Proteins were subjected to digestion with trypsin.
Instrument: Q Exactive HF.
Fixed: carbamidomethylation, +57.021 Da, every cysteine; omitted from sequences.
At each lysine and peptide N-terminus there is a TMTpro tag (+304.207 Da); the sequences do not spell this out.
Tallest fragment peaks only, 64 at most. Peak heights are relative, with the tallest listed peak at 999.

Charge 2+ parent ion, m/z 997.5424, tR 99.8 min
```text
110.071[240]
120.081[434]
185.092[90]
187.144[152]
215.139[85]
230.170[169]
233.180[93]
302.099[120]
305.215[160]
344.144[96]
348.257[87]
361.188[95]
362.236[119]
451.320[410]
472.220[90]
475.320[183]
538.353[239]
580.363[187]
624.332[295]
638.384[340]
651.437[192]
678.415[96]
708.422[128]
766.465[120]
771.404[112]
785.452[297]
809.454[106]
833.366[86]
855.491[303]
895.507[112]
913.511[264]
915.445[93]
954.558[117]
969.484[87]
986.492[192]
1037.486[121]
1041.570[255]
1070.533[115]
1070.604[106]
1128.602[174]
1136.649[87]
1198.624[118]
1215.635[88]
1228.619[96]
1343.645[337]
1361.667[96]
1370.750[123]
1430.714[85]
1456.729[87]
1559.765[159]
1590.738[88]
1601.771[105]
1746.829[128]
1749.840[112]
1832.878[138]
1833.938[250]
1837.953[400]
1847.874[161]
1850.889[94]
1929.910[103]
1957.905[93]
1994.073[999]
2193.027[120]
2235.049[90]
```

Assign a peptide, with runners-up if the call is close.
GFDFSGALEDISK [99%]

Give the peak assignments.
[(120.081, "F immonium"), (305.215, "tag ion"), (362.236, "b1"), (451.320, "y1"), (538.353, "y2"), (624.332, "b3"), (651.437, "y3"), (766.465, "y4"), (771.404, "b4"), (895.507, "y5"), (986.492, "b7"), (1136.649, "y8"), (1228.619, "b9"), (1343.645, "b10"), (1370.750, "y10"), (1456.729, "b11"), (1994.073, "precursor")]

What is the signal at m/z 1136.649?
mz=1136.649; ion=y8; description=the last 8 residues (GALEDISK), charge 1+

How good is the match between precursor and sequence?
The error is +2.5 ppm, given a calculated m/z of 997.5400.

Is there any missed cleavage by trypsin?
The peptide contains none.

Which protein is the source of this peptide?
Aspartate aminotransferase, mitochondrial (Got2, P00507), residues 188 to 200; it is shared, with other genes numbering 1.